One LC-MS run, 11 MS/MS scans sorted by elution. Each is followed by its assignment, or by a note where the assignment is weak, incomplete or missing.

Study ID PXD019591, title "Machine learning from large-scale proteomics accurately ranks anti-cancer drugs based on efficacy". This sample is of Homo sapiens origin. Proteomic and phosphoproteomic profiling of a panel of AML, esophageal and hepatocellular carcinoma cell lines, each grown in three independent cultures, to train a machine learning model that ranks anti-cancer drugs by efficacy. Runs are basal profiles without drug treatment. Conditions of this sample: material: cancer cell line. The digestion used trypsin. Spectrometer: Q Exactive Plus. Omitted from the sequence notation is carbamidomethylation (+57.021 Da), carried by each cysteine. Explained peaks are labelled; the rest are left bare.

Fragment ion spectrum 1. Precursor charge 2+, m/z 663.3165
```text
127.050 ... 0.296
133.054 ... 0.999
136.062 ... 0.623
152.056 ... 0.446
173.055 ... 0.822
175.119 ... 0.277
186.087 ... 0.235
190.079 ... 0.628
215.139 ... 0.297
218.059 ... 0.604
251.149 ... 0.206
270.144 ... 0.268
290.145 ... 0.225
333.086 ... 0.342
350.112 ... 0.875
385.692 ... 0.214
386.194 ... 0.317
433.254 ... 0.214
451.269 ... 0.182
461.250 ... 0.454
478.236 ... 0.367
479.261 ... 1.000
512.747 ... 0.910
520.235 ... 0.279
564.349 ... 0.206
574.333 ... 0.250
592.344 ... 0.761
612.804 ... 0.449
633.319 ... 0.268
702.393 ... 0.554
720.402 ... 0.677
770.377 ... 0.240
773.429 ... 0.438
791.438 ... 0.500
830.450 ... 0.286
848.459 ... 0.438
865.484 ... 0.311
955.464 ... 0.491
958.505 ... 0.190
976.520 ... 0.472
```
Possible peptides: no reliable match

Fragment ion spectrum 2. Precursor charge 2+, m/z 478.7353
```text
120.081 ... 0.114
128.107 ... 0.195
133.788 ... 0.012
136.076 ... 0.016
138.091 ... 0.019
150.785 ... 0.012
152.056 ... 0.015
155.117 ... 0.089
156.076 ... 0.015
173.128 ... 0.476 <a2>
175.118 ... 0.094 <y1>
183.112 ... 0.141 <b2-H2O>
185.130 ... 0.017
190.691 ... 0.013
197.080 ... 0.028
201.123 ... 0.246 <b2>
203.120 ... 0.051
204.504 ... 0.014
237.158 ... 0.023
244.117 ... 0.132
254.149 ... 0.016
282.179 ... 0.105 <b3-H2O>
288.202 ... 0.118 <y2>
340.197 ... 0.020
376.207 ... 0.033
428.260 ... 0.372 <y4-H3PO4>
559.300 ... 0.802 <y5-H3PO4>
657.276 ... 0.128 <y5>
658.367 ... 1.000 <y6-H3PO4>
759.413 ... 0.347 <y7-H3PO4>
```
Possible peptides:
#1 VTVMAS(+79.97)LR [fairly confident]

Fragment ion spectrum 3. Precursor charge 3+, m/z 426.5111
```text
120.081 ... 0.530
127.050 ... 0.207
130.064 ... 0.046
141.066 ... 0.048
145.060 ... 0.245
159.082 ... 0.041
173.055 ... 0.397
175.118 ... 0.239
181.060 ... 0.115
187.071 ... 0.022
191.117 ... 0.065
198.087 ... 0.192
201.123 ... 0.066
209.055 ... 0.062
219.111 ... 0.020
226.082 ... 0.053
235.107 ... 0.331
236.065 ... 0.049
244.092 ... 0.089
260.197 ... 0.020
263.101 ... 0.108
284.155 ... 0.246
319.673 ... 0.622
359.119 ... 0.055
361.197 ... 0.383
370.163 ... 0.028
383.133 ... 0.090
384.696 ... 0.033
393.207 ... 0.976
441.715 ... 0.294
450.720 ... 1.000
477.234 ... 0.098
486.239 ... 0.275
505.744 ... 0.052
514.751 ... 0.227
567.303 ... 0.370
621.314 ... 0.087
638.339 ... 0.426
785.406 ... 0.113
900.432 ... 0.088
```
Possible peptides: unidentified

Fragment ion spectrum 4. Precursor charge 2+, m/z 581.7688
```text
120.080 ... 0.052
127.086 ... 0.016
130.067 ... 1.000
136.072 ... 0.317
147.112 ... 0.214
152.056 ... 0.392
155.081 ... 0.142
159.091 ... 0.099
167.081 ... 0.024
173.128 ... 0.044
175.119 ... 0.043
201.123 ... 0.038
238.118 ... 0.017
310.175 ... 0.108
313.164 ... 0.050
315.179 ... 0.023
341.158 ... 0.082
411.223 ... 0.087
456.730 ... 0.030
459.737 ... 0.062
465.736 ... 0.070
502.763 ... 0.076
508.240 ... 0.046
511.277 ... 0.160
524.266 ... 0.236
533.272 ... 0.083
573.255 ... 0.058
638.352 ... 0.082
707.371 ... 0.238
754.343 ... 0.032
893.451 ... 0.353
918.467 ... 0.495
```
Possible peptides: not identified

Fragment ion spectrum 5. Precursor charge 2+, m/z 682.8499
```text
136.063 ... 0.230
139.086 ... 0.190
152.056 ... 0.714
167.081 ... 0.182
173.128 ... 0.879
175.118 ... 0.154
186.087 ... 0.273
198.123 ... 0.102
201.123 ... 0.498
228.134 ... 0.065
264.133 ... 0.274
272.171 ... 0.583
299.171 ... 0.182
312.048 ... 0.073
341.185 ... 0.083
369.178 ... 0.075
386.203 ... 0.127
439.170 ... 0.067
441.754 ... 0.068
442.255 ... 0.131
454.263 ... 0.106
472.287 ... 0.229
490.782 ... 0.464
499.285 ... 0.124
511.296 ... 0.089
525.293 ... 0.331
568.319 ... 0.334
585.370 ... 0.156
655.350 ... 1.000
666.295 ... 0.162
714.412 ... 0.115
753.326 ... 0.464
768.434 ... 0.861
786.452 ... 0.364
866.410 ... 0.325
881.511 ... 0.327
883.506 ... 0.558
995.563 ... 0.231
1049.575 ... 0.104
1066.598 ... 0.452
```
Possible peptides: unassigned

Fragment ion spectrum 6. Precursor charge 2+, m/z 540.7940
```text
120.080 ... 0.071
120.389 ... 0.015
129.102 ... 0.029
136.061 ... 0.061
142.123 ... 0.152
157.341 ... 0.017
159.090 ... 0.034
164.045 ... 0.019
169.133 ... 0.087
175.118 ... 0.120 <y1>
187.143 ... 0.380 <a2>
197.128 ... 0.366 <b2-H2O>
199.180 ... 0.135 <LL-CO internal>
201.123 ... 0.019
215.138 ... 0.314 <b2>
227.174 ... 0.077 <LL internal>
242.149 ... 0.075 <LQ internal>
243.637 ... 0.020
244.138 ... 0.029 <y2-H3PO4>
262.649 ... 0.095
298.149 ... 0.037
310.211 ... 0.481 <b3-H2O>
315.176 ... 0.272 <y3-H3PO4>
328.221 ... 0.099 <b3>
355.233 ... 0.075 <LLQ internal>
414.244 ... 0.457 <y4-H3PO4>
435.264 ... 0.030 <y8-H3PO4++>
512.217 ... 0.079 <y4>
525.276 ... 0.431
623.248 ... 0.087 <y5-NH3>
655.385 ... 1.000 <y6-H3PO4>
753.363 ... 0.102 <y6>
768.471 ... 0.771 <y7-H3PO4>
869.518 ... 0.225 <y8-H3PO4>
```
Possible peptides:
#1 LTLLQVAS(+79.97)R [confident]

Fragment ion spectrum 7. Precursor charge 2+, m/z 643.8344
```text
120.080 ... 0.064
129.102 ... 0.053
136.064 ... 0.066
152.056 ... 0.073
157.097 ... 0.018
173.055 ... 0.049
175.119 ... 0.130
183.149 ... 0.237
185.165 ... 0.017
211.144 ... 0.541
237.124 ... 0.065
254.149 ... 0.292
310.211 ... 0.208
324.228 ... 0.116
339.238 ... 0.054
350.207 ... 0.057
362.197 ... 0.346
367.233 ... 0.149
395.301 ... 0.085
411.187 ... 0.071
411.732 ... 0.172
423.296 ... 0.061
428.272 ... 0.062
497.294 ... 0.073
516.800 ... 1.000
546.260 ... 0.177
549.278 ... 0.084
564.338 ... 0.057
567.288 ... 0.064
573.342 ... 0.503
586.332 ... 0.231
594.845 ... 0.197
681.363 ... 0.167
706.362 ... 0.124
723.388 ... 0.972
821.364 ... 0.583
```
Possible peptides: no confident match

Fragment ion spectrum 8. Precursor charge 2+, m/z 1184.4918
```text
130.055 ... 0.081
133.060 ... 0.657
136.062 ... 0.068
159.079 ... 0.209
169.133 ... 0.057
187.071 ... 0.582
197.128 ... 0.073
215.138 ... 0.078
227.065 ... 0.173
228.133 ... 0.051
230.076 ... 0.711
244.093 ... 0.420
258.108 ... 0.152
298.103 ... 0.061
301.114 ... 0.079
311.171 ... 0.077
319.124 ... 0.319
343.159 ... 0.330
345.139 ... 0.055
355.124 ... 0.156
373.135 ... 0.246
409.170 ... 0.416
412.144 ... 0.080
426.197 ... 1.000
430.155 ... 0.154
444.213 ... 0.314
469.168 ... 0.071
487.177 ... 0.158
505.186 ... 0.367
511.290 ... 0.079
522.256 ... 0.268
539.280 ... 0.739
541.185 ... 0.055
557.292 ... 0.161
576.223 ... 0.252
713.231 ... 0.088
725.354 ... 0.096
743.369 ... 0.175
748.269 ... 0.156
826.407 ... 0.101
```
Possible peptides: no reliable match

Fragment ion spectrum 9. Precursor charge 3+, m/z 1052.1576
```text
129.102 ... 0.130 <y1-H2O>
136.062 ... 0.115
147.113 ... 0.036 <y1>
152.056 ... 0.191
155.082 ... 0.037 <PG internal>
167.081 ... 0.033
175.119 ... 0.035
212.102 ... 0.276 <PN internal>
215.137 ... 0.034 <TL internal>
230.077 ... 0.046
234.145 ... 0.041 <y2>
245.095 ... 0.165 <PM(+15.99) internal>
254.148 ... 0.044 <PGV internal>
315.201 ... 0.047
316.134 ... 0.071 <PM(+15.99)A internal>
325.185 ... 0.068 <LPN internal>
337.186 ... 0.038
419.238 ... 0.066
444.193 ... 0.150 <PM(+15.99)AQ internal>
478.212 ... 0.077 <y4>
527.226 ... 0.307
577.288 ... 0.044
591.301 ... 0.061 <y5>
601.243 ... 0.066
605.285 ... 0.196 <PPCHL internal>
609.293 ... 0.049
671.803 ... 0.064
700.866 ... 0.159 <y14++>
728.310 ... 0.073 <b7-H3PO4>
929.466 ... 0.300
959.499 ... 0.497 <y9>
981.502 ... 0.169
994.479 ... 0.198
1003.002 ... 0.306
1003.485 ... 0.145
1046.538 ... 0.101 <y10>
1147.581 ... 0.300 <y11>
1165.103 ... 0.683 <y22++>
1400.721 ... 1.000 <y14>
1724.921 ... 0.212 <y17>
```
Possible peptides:
#1 NS(+79.97)PM(+15.99)AQTPPCHLPNIPGVTSPGTLIEDSK [tentative]
#2 NSPM(+15.99)AQT(+79.97)PPCHLPNIPGVTSPGTLIEDSK [doubtful]
The fragments leave the site open.

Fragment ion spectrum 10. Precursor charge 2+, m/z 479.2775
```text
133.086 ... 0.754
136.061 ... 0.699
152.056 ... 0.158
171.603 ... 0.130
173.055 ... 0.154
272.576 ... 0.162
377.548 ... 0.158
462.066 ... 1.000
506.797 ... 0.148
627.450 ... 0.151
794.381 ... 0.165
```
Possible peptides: no confident match

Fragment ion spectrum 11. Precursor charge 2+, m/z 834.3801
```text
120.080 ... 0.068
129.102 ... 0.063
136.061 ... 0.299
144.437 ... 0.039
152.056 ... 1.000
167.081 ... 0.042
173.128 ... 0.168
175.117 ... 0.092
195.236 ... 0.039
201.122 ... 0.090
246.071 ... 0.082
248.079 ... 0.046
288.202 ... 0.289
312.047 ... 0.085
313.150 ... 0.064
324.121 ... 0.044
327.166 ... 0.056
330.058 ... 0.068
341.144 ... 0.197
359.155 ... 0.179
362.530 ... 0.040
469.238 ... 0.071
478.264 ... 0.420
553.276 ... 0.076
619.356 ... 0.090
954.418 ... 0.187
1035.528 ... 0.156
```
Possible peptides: unknown